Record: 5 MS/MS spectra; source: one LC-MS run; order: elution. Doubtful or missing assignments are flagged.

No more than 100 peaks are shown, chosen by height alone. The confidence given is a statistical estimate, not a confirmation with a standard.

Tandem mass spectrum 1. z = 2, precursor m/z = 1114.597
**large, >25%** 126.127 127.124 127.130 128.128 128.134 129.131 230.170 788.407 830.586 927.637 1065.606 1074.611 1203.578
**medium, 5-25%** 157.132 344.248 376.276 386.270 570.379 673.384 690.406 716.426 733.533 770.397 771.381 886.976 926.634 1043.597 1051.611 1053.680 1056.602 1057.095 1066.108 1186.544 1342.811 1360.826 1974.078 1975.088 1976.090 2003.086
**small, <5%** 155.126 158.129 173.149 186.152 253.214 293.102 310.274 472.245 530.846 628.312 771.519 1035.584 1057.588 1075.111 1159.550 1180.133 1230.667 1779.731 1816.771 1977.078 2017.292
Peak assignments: 126.127 (reporter); 127.124 (reporter); 127.130 (reporter); 128.128 (reporter); 128.134 (reporter); 129.131 (reporter); 230.170 (whole tag); 376.276 (y1); 386.270 (b1); 673.384 (b4); 733.533 (y2); 770.397 (b5-H2O); 771.381 (b5-NH3); 788.407 (b5); 830.586 (y3); 927.637 (y4); 1053.680 (y6-H3PO4); 1065.606 (p-H3PO4++); 1066.108 (p-H3PO4++ M+1); 1203.578 (b10-H3PO4); 1342.811 (y9-H3PO4)
Ranked matches:
* [TMT6plex]-RASEDTTSGS[Phospho]PPK[TMT6plex]K[TMT6plex] 90%

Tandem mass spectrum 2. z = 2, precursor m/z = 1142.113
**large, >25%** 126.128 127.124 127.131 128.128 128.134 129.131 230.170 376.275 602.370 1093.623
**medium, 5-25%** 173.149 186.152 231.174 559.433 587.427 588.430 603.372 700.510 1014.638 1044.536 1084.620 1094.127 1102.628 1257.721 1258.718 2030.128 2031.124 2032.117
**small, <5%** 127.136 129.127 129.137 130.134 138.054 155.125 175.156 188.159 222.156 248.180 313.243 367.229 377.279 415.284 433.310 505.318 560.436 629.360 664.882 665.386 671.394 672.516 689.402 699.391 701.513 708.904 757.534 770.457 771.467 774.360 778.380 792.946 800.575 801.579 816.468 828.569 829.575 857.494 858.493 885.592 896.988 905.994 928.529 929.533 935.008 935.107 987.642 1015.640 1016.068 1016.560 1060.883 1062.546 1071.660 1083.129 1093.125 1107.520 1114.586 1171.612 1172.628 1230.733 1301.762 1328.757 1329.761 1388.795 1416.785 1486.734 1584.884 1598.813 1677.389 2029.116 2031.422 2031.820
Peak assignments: 126.128 (reporter); 127.124 (reporter); 127.131 (reporter); 127.136 (reporter); 128.128 (reporter); 128.134 (reporter); 129.127 (reporter); 129.131 (reporter); 129.137 (reporter); 130.134 (reporter); 230.170 (whole tag); 231.174 (whole tag M+1); 376.275 (y1); 377.279 (y1 M+1); 505.318 (y2); 559.433 (a1); 560.436 (a1 M+1); 587.427 (b1); 588.430 (b1 M+1); 602.370 (y3); 603.372 (y3 M+1); 629.360 (b9++); 664.882 (b10++); 665.386 (b10++ M+1); 671.394 (y4-H2O); 672.516 (a2); 689.402 (y4); 699.391 (b11-H3PO4++); 700.510 (b2); 701.513 (b2 M+1); 757.534 (b3); 770.457 (y5-H2O); 771.467 (y5-H2O M+1); 800.575 (a4); 801.579 (a4 M+1); 828.569 (b4); 829.575 (b4 M+1); 857.494 (y6-H3PO4); 858.493 (y6-H3PO4 M+1); 885.592 (b5); 928.529 (y7-H3PO4); 929.533 (y7-H3PO4 M+1); 1014.638 (b6); 1015.640 (b6 M+1); 1071.660 (b7); 1093.125 (p-H3PO4++); 1114.586 (y9-H3PO4); 1171.612 (y10-H3PO4); 1257.721 (b9); 1258.718 (b9 M+1); 1328.757 (b10); 1329.761 (b10 M+1); 1598.813 (y15-H3PO4)
Ranked matches:
* [TMT6plex]-K[TMT6plex]LGAGEGGEAS[Phospho]VSPEK[TMT6plex] 85%
* [TMT6plex]-K[TMT6plex]LGAGEGGEASVS[Phospho]PEK[TMT6plex] 10%

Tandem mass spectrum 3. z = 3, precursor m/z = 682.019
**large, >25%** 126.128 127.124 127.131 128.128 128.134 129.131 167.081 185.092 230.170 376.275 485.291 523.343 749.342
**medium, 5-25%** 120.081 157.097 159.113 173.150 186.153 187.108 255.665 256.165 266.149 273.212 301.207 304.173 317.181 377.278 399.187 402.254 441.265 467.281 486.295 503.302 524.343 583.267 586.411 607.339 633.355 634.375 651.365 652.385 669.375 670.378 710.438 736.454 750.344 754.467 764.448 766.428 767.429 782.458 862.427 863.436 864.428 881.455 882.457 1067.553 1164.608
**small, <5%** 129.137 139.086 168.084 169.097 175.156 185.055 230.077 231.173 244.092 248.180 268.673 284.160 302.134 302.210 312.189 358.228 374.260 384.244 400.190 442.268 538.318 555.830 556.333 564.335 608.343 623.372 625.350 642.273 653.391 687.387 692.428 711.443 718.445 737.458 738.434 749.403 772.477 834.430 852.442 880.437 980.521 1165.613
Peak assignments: 120.081 (Imm-F); 126.128 (reporter); 127.124 (reporter); 127.131 (reporter); 128.128 (reporter); 128.134 (reporter); 129.131 (reporter); 129.137 (reporter); 157.097 (PS-CO internal); 159.113 (SV-CO internal); 167.081 (PS-H2O internal); 168.084 (PS-H2O internal M+1); 169.097 (SV-H2O internal); 185.092 (PS internal); 187.108 (SV internal); 230.077 (DN internal); 230.170 (whole tag); 231.173 (whole tag M+1); 244.092 (NE internal); 266.149 (PSV-H2O internal); 273.212 (a1); 284.160 (PSV internal); 301.207 (b1); 302.134 (SVD internal); 302.210 (b1 M+1); 374.260 (a2); 376.275 (y1); 377.278 (y1 M+1); 384.244 (b2-H2O); 399.187 (PSVD internal); 400.190 (PSVD internal M+1); 402.254 (b2); 485.291 (b3-H3PO4); 486.295 (b3-H3PO4 M+1); 523.343 (y2); 524.343 (y2 M+1); 583.267 (b3); 634.375 (y3-H2O); 642.273 (PSVDNE internal); 652.385 (y3); 653.391 (y3 M+1); 669.375 (b5-H3PO4); 670.378 (b5-H3PO4 M+1); 749.342 (b5-H2O); 749.403 (y4-NH3); 750.344 (b5-H2O M+1); 766.428 (y4); 767.429 (y4 M+1); 782.458 (b6-H3PO4); 852.442 (a6); 862.427 (b6-H2O); 863.436 (b6-H2O M+1); 864.428 (y5-NH3); 880.437 (b6); 881.455 (y5); 882.457 (y5 M+1); 980.521 (y6); 1067.553 (y7); 1164.608 (y8); 1165.613 (y8 M+1)
Ranked matches:
* [TMT6plex]-ATT[Phospho]PSLPSVDNEFK[TMT6plex] 95%

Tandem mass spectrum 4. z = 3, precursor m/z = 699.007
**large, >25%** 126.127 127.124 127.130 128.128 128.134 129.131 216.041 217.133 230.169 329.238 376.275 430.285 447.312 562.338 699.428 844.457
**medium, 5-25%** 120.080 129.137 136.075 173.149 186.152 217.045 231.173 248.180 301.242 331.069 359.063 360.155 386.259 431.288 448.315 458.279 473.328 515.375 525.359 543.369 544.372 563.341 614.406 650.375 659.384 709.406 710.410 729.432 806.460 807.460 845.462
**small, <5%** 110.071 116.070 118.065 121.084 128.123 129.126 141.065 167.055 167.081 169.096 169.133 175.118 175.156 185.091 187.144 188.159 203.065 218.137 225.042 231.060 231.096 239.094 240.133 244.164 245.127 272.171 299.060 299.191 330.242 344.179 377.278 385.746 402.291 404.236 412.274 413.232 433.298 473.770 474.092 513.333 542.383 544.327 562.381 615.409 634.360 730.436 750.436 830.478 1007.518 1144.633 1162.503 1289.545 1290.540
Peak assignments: 120.080 (Imm-F); 121.084 (Imm-F M+1); 126.127 (reporter); 127.124 (reporter); 127.130 (reporter); 128.123 (reporter); 128.128 (reporter); 128.134 (reporter); 129.126 (reporter); 129.131 (reporter); 129.137 (reporter); 136.075 (Imm-Y); 203.065 (DD-CO internal); 217.133 (PF-CO internal); 218.137 (PF-CO internal M+1); 230.169 (whole tag); 231.060 (DD internal); 231.173 (whole tag M+1); 245.127 (PF internal); 301.242 (a1); 329.238 (b1); 330.242 (b1 M+1); 331.069 (YS[Phospho] internal); 360.155 (DPF internal); 376.275 (y1); 377.278 (y1 M+1); 402.291 (a2); 412.274 (b2-H2O); 430.285 (b2); 431.288 (b2 M+1); 447.312 (y2); 448.315 (y2 M+1); 515.375 (a3); 525.359 (b3-H2O); 543.369 (b3); 544.327 (y3-H2O); 544.372 (b3 M+1); 562.338 (y3); 563.341 (y3 M+1); 614.406 (b4); 615.409 (b4 M+1); 709.406 (y4); 710.410 (y4 M+1); 729.432 (b5); 730.436 (b5 M+1); 806.460 (y5); 807.460 (y5 M+1); 844.457 (b6); 845.462 (b6 M+1); 1007.518 (b7); 1289.545 (b9); 1290.540 (b9 M+1)
Ranked matches:
* [TMT6plex]-VTIADDYS[Phospho]DPFDAK[TMT6plex] 90%
* [TMT6plex]-VTIADDY[Phospho]SDPFDAK[TMT6plex] 10%

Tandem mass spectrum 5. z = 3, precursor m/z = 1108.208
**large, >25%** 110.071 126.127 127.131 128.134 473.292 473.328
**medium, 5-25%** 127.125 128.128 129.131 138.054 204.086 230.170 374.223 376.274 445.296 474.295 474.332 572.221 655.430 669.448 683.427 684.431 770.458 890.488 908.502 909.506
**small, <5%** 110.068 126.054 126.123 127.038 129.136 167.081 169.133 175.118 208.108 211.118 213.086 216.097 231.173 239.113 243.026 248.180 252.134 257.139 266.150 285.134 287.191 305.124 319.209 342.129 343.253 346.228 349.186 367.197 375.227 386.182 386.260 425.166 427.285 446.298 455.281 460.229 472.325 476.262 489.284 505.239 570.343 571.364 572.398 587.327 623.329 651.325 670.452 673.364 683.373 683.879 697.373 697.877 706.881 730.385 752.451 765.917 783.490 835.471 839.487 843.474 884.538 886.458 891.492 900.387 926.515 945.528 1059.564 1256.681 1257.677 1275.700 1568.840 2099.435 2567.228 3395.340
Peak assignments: 110.071 (Imm-H); 126.123 (reporter); 126.127 (reporter); 127.125 (reporter); 127.131 (reporter); 128.128 (reporter); 128.134 (reporter); 129.131 (reporter); 129.136 (reporter); 213.086 (PD internal); 216.097 (TN internal); 230.170 (whole tag); 231.173 (whole tag M+1); 257.139 (HF-CO internal); 266.150 (PPA internal); 285.134 (HF internal); 287.191 (b1); 342.129 (PDE internal); 346.228 (a2); 374.223 (b2); 375.227 (b2 M+1); 376.274 (y1); 445.296 (a3); 446.298 (a3 M+1); 455.281 (b3-H2O); 473.292 (b3); 473.328 (y2); 474.295 (b3 M+1); 474.332 (y2 M+1); 570.343 (b4); 572.221 (PDETE internal); 572.398 (y3); 655.430 (a5); 669.448 (y4); 670.452 (y4 M+1); 683.427 (b5); 684.431 (b5 M+1); 752.451 (b6-H2O); 770.458 (b6); 783.490 (y5); 839.487 (b7-H2O); 884.538 (y6); 926.515 (b8-H3PO4); 1568.840 (y12)
Ranked matches:
* [TMT6plex]-GSVPLSSS[Phospho]PPAT[Phospho]HFPDETEITNPVPK[TMT6plex] 60%
* [TMT6plex]-GSVPLSS[Phospho]SPPAT[Phospho]HFPDETEITNPVPK[TMT6plex] 20%
* [TMT6plex]-GSVPLSSS[Phospho]PPATHFPDET[Phospho]EITNPVPK[TMT6plex] 10%
* [TMT6plex]-GSVPLSS[Phospho]S[Phospho]PPATHFPDETEITNPVPK[TMT6plex] 5%

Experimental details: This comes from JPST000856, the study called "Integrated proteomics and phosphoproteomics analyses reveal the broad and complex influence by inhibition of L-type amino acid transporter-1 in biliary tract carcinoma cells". Sample species: Homo sapiens. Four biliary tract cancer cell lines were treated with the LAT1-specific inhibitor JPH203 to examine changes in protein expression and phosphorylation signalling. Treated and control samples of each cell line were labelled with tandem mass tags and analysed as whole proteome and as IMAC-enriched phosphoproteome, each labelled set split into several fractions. Conditions of this sample: strain: HuCCT1; material: biliary tract cancer cells; extract: IMAC phosphopeptide enrichment. Protease for the digest: trypsin. Spectrometer: Q Exactive.